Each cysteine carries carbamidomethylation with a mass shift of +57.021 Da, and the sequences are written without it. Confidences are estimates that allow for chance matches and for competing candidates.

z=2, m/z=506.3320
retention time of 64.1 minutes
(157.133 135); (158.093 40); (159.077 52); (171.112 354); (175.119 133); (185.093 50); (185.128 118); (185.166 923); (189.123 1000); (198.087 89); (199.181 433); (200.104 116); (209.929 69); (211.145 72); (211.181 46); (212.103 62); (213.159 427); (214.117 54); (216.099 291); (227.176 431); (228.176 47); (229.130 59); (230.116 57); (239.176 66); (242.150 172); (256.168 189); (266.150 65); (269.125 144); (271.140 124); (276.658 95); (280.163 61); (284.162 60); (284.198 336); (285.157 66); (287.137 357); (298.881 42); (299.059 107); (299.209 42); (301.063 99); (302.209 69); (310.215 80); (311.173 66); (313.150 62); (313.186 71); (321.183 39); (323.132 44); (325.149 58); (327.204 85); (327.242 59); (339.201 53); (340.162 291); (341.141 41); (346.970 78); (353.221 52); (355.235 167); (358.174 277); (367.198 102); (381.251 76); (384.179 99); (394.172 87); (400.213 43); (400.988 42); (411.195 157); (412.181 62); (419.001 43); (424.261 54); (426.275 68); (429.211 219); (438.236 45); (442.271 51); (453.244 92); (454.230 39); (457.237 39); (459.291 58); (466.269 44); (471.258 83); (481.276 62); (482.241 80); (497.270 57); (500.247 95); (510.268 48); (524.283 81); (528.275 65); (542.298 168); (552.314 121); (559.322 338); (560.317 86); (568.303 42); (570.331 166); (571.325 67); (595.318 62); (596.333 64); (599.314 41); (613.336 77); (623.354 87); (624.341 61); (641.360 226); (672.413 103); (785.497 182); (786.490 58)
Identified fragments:
| m/z | ion |
|---|---|
| 175.119 | y1 +R |
| 559.322 | y5 |
| 280.163 | y5^2 |
| 672.413 | y6 +L |
| 785.497 | y7 +I |
| 227.176 | b2 +IL |
| 158.093 | y1-NH3 |
| 542.298 | y5-NH3 |
| 199.181 | a2 |
Possible peptides:
1. ILILPSVTR, probability 90%
Modified residues: none
Error: +0.6 ppm
Cleavages seen: 4 of 8
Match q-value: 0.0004
Neutral mass: 1010.649 Da
Further peaks fit a co-eluting peptide: LVAASQAALGL (2+, m/z 507.30): y2 189.123, b2 213.159, b3 284.198, y3 302.209, b4 355.235, b5 442.271, b6 570.331

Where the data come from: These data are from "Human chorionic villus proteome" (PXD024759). Origin (species): Homo sapiens. Conditions of this sample: material: chorionic villus. Enzymatic digestion was performed using trypsin. What were the spectra measured on? Q Exactive.